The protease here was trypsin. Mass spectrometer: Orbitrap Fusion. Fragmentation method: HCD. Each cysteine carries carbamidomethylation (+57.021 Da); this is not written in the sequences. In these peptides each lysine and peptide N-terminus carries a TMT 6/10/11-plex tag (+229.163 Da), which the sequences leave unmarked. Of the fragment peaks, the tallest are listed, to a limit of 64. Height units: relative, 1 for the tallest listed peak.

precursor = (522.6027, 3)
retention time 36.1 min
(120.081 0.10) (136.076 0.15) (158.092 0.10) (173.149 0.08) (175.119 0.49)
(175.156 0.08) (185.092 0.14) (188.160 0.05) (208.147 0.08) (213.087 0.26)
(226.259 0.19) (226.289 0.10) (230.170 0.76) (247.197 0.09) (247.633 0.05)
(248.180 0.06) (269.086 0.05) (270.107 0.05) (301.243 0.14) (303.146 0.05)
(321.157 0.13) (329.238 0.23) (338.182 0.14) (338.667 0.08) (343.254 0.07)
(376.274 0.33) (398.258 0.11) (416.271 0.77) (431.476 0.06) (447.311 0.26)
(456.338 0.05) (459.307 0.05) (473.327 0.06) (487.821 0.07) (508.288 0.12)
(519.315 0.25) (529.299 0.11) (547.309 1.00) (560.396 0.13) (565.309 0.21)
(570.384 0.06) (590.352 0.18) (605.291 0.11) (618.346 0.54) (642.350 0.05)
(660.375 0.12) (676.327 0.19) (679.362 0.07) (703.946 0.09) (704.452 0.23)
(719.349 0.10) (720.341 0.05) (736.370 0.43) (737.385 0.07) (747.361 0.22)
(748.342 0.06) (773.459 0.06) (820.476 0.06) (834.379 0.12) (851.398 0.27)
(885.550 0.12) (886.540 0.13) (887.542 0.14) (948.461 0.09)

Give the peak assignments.
175.119 → y1 +R
338.182 → y2 +Y
508.288 → y4 +GL
565.309 → y5 +G
736.370 → y7 +GN
851.398 → y8 +D
948.461 → y9 +P
329.238 → b1 +V
416.271 → b2 +S
547.309 → b3 +M
618.346 → b4 +A
158.092 → y1-17
321.157 → y2-17
719.349 → y7-17
834.379 → y8-17
398.258 → b2-18
529.299 → b3-18
301.243 → a1
519.315 → a3
590.352 → a4
185.092 → internal PD-28
213.087 → internal PD
270.107 → internal PDG
136.076 → imm(Y)
230.170 → whole tag

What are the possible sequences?
VSMAPDGNGGLYR
Confidence: very high

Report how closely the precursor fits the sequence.
Using the theoretical m/z of 522.6030, one obtains an error of -0.5 ppm.

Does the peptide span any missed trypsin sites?
None.